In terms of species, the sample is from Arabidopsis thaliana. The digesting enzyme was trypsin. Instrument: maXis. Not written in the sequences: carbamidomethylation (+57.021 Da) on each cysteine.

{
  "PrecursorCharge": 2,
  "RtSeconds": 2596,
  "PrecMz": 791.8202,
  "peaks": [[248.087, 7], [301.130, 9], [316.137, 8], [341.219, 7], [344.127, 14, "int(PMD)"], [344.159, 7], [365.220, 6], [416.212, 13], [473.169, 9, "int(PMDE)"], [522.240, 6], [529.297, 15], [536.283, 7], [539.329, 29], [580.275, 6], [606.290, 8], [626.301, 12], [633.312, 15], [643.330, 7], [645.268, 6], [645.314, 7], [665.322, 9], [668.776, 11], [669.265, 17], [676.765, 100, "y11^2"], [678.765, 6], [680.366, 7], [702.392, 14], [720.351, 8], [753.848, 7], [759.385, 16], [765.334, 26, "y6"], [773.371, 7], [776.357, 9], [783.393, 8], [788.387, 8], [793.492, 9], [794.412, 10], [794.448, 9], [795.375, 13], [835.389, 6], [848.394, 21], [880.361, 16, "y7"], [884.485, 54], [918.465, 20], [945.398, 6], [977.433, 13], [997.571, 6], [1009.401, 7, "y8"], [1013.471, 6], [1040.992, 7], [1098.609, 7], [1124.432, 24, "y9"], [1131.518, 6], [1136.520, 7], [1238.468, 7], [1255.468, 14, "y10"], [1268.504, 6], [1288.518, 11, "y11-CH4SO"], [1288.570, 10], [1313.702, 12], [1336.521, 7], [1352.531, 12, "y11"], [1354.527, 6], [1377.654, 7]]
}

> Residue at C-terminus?
Arginine, symbol R.

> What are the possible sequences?
VMPMDEDGWEM(+15.99)AR (confidence 99%)

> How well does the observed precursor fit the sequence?
The deviation from the calculated m/z of 791.8204 is -0.2 ppm.

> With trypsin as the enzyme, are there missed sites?
Missed sites: 0.